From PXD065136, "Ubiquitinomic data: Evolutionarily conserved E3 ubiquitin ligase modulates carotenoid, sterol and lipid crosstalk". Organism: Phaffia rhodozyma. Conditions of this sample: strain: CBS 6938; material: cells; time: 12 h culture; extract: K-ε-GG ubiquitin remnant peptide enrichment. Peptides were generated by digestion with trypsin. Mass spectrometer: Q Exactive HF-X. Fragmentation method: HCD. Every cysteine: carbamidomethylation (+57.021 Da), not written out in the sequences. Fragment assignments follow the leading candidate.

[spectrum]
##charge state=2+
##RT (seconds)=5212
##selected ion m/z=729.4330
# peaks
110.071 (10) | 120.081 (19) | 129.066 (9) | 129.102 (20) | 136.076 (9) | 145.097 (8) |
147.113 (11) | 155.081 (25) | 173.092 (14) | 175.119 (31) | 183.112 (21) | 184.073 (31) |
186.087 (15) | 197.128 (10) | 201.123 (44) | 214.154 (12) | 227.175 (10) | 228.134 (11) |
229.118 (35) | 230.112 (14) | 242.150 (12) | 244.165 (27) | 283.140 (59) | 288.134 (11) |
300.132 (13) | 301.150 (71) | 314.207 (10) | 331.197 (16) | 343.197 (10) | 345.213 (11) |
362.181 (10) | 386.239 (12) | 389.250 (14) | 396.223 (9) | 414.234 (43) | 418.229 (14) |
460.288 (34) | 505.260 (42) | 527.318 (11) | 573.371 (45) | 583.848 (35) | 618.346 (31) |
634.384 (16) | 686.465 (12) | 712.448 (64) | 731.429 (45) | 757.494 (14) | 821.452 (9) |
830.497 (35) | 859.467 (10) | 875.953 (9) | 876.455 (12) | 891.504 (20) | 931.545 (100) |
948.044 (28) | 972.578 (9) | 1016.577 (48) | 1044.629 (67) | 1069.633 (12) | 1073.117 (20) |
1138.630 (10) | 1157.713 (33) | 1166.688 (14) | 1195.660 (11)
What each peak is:
mz,ion
147.113,y1 +K
244.165,y2 +P
331.197,y3 +S
418.229,y4 +S
505.260,y5 +S
618.346,y6 +I
731.429,y7 +L
830.497,y8 +V
931.545,y9 +T
1044.629,y10 +L
1157.713,y11 +L
173.092,b2 +AT
301.150,b3 +Q
414.234,b4 +L
527.318,b5 +L
129.102,y1-H2O
634.384,y12-H2O++
155.081,b2-H2O
283.140,b3-H2O
396.223,b4-H2O
145.097,a2
386.239,a4
183.112,internal TV-H2O
201.123,internal TV
214.154,internal QL-CO
227.175,internal LL
230.112,internal TQ
242.150,internal QL
314.207,internal LTV
343.197,internal TQL
Potential peptides:
#1 ATQLLTVLISSSPK, very high, 99%
Modified residues: none
Error: +0.9 ppm
Bond coverage: 12 of 13
Protein's organism: Phaffia rhodozyma
Stretches of unproven order: A1-T2